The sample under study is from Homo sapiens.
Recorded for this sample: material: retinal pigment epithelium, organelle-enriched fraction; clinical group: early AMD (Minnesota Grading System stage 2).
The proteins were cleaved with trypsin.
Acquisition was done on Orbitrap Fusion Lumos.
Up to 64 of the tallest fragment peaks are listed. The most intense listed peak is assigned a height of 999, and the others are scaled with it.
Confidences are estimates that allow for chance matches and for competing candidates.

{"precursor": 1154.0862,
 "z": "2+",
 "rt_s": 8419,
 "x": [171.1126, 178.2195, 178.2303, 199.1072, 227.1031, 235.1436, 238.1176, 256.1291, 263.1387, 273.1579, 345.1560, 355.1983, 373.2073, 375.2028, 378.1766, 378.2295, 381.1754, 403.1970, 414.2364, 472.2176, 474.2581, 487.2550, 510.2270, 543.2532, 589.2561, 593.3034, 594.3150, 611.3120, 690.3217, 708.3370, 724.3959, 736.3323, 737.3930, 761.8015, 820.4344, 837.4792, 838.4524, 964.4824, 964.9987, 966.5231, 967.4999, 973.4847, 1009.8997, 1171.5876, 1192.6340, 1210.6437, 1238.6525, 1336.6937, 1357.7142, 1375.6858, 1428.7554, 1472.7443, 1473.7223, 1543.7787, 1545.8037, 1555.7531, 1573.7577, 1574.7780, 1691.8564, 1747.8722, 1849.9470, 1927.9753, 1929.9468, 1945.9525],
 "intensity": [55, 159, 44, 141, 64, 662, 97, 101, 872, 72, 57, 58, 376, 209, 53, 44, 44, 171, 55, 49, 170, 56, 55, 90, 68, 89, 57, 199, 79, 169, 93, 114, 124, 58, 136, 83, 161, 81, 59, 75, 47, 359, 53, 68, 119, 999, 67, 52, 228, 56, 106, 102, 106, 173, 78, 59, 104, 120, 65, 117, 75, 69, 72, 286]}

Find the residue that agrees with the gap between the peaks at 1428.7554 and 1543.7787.
The match is serine (S) with formylation: gap 115.0233, residue mass 115.0269.

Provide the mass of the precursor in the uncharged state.
By the relation M = (m/z − 1.00728) × 2, M is 2306.158 Da.

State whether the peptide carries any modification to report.
Yes, list formylation on S8.

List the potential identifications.
VYVPTGFS(fo)AFPFELLHTPEK, 90%

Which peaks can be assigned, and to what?
PT-CO internal 171.1126, PT internal 199.1072, PE internal 227.1031, a2 235.1436, PTG-H2O internal 238.1176, PTG internal 256.1291, b2 263.1387, y3-H2O 355.1983, y3 373.2073, PTGF internal 403.1970, y4 474.2581, PFEL internal 487.2550, PTGFS(fo)A internal 589.2561, y5-H2O 593.3034, y5 611.3120, y6 724.3959, PFELLH internal 737.3930, y7 837.4792, y17-H2O²⁺ 964.4824, y8 966.5231, y17²⁺ 973.4847, y10-H2O 1192.6340, y10 1210.6437, y11 1357.7142, y12 1428.7554, y13 1543.7787, y15 1747.8722, y17-H2O 1927.9753, y17 1945.9525

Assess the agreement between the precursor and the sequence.
Error in ppm: -1.9 (calculated m/z 1154.0884).

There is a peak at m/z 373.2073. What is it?
m/z 373.2073 is due to y3, that is, the last 3 residues (PEK), charge 1+.

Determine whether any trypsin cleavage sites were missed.
Zero.